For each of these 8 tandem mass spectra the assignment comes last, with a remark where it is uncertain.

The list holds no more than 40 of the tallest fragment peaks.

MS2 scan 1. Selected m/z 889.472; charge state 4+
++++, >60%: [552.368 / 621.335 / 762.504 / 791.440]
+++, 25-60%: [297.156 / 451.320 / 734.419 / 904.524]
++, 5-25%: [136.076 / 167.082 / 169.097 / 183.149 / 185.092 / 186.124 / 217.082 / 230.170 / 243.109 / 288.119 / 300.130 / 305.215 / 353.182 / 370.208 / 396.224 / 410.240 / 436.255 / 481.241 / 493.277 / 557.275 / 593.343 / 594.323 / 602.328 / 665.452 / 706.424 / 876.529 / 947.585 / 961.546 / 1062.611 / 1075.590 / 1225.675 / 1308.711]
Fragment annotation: 136.076 = Y immonium, 167.082 = internal-PS-H2O, 169.097 = internal-PA, 185.092 = internal-PS, 217.082 = internal-TD, 243.109 = internal-NQ, 288.119 = internal-TDA, 297.156 = internal-PAQ, 300.130 = internal-GNQ, 305.215 = whole tag, 353.182 = internal-PSPA, 396.224 = internal-GQPI, 410.240 = internal-PAQI, 436.255 = b1, 451.320 = y1, 481.241 = internal-PSPAQ, 493.277 = b2, 552.368 = y2, 557.275 = internal-PAQIM[+15.9949], 593.343 = a3, 594.323 = internal-PSPAQI, 621.335 = b3, 665.452 = y3, 706.424 = a4, 734.419 = b4, 762.504 = y4, 791.440 = b5, 876.529 = a6, 904.524 = b6, 947.585 = y6, 961.546 = b7, 1062.611 = y7, 1075.590 = b8, 1225.675 = y8, 1308.711 = y9-CH4SO
First choice: [+304.2071]-MGQLGLGNQTDAVPSPAQIM[+15.9949]YN[+0.9840]GQPITK[+304.2071]
Estimated confidence: confident

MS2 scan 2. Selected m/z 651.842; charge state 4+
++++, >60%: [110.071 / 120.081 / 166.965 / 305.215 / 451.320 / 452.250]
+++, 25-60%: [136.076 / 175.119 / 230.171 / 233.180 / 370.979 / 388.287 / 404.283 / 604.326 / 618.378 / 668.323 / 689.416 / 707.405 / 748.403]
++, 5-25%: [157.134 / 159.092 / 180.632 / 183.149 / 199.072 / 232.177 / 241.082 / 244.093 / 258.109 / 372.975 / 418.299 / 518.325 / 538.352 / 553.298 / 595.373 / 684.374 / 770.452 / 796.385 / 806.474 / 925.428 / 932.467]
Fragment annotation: 159.092 = W immonium, 305.215 = whole tag, 451.320 = y1, 452.250 = b1, 553.298 = b2, 604.326 = b3-CH4SO, 668.323 = b3, 684.374 = y7++, 748.403 = y8++, 796.385 = b4, 925.428 = b5, 932.467 = b6-CH4SO
First choice: [+304.2071]-M[+15.9949]TDQEAIQDLWQW[+31.9898]RK[+304.2071]
Estimated confidence: tentative
Runners-up: [+304.2071]-M[+15.9949]TDQEAIQDLW[+31.9898]QWRK[+304.2071] [tentative]

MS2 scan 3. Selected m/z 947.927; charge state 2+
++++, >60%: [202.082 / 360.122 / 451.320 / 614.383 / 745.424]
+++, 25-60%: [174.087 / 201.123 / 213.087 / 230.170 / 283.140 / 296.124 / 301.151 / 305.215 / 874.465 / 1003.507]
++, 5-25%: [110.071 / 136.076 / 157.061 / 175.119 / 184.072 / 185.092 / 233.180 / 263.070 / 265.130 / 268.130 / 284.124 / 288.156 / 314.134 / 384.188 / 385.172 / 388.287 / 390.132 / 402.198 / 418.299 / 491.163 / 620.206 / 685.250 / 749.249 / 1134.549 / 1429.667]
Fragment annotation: 136.076 = Y immonium, 174.087 = a2, 184.072 = b2-H2O, 185.092 = internal-PD-CO, 201.123 = internal-VT, 202.082 = b2, 213.087 = internal-PD, 263.070 = internal-DM[+15.9949], 283.140 = b3-H2O, 284.124 = b3-NH3, 288.156 = internal-SVT, 296.124 = internal-TPD-H2O, 301.151 = b3, 305.215 = whole tag, 314.134 = internal-TPD, 360.122 = internal-PDM[+15.9949], 384.188 = b4-H2O, 385.172 = b4-NH3, 390.132 = internal-MEE, 402.198 = b4, 451.320 = y1, 491.163 = internal-PDM[+15.9949]M, 614.383 = y2, 620.206 = internal-PDM[+15.9949]ME, 745.424 = y3, 749.249 = internal-PDM[+15.9949]MEE, 874.465 = y4, 1003.507 = y5, 1134.549 = y6, 1429.667 = y9-CH4SO
First choice: NSVTPDM[+15.9949]MEEMYK[+304.2071]
Estimated confidence: confident

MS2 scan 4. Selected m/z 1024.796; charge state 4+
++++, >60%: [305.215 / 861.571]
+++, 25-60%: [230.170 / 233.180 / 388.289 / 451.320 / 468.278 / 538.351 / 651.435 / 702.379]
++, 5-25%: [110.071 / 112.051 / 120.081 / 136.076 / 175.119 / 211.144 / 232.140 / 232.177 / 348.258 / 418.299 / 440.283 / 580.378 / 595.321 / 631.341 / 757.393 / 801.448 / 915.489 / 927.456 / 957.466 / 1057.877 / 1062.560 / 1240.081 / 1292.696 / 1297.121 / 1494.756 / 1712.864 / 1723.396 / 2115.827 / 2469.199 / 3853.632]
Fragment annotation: 120.081 = F immonium, 136.076 = Y immonium, 211.144 = internal-PI, 305.215 = whole tag, 440.283 = a1, 451.320 = y1, 468.278 = b1, 538.351 = y2, 580.378 = y10+++, 631.341 = b2, 651.435 = y3, 702.379 = b3, 801.448 = b4, 861.571 = y5, 915.489 = b5, 1062.560 = b6
First choice: [+304.2071]-YYAVNFPM[+15.9949]RDGIDDESYGQIFK[+304.2071]PIISK[+304.2071] via the M+1 peak
Estimated confidence: leaning
Runners-up: [+304.2071]-YYAVNFPM[+15.9949]RDGIDDESYGQ[+0.9840]IFK[+304.2071]PIISK[+304.2071] [doubtful]

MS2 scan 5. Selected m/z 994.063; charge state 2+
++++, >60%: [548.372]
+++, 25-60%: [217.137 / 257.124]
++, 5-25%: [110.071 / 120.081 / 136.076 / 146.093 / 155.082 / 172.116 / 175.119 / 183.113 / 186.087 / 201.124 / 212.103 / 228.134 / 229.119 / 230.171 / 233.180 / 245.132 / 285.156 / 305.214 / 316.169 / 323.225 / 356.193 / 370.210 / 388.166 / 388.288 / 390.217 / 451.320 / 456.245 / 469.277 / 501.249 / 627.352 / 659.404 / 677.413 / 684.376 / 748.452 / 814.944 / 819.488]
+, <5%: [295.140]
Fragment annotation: 186.087 = internal-GQ, 201.124 = internal-LD-CO, 217.137 = a2, 228.134 = internal-QV, 229.119 = internal-LD, 245.132 = b2, 257.124 = internal-AGQ, 285.156 = internal-GQV, 305.214 = whole tag, 316.169 = b3, 356.193 = internal-AGQV, 370.210 = internal-IAGQ, 451.320 = y1, 456.245 = internal-QVLD, 501.249 = b5, 548.372 = y2, 659.404 = y3-H2O, 677.413 = y3, 748.452 = y4, 819.488 = y5
First choice: MIAGQVLDINLAAEPK[+304.2071]
Estimated confidence: confident

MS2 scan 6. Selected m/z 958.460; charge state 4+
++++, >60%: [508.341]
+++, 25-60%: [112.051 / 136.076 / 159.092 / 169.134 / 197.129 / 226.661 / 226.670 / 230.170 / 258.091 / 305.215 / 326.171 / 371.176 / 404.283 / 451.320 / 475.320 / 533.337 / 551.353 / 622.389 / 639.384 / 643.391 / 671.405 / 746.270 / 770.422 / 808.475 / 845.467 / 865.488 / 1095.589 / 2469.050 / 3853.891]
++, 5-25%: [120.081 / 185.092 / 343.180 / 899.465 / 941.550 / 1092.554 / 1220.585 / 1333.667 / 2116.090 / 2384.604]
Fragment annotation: 120.081 = F immonium, 136.076 = Y immonium, 159.092 = W immonium, 169.134 = internal-PV-CO, 185.092 = internal-SP, 197.129 = internal-PV, 305.215 = whole tag, 326.171 = internal-PVE, 404.283 = b1, 451.320 = y1, 508.341 = y2, 533.337 = b2-H2O, 551.353 = b2, 622.389 = b3, 639.384 = y3, 770.422 = y4, 808.475 = b4, 865.488 = b5, 899.465 = y5, 1095.589 = y7
First choice: [+304.2071]-VFAWGM[+15.9949]GTNYQLGTGQDEDAWSPVEMMGK[+304.2071] via the M+1 peak
Estimated confidence: leaning
Runners-up: [+304.2071]-VFAWGM[+15.9949]GTN[+0.9840]YQLGTGQDEDAWSPVEMMGK[+304.2071] [doubtful]

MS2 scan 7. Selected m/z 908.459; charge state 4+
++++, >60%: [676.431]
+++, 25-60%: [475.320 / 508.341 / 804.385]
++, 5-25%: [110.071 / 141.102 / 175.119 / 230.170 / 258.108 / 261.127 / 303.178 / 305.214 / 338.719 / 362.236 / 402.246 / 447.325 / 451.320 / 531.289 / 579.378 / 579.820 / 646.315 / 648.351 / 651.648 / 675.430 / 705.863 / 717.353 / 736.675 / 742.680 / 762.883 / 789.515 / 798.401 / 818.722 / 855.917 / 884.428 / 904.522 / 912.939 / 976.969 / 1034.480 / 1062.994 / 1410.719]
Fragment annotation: 110.071 = H immonium, 258.108 = internal-QE, 261.127 = internal-IM[+15.9949], 305.214 = whole tag, 338.719 = y4++, 362.236 = b1, 451.320 = y1, 508.341 = y2, 579.378 = y3, 579.820 = b9++, 648.351 = b10++, 651.648 = b17+++, 676.431 = y4, 705.863 = b11++, 762.883 = b12++, 789.515 = y5, 798.401 = b13++, 855.917 = b14++, 884.428 = b15++, 912.939 = b16++, 976.969 = b17++, 1410.719 = b11
First choice: [+304.2071]-GRGGPPGQFHDNAN[+0.9840]GGQNGTVQEIM[+15.9949]IPAGK[+304.2071] via the M+1 peak
Estimated confidence: fairly confident

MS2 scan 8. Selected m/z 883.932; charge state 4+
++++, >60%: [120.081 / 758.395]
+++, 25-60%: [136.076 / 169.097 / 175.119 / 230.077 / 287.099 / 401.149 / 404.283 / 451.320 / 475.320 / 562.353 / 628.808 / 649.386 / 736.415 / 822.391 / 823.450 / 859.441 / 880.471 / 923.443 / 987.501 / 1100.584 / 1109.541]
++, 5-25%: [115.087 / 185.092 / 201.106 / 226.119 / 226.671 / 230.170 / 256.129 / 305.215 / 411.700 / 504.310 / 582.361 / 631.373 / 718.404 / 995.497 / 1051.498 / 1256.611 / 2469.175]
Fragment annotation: 120.081 = F immonium, 169.097 = internal-PA, 175.119 = y1, 185.092 = internal-SP, 226.119 = internal-PQ, 230.077 = internal-N[+0.9840]N, 256.129 = internal-SPA, 287.099 = internal-GN[+0.9840]N, 305.215 = whole tag, 401.149 = internal-PMGD, 404.283 = b1, 411.700 = y6++, 475.320 = b2, 562.353 = b3, 631.373 = b4-H2O, 649.386 = b4, 718.404 = b5-H2O, 736.415 = b5, 758.395 = y6-CH4SO, 822.391 = y6, 823.450 = b6, 859.441 = y7-CH4SO, 880.471 = b7, 923.443 = y7, 987.501 = y8-CH4SO, 995.497 = b8, 1051.498 = y8, 1100.584 = y9-CH4SO, 1109.541 = b9, 1256.611 = b10
First choice: [+304.2071]-VASSSSGN[+0.9840]NFLSGSPASPMGDILQTPQFQM[+15.9949]R
Estimated confidence: fairly confident

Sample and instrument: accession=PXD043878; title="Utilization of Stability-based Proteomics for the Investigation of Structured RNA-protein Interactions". Biological source: Homo sapiens. Recorded for this sample: strain: LNCaP; material: nuclear lysate. The peptides result from digestion with trypsin. For these measurements the instrument was Orbitrap Exploris 480 and fragmentation was done by HCD.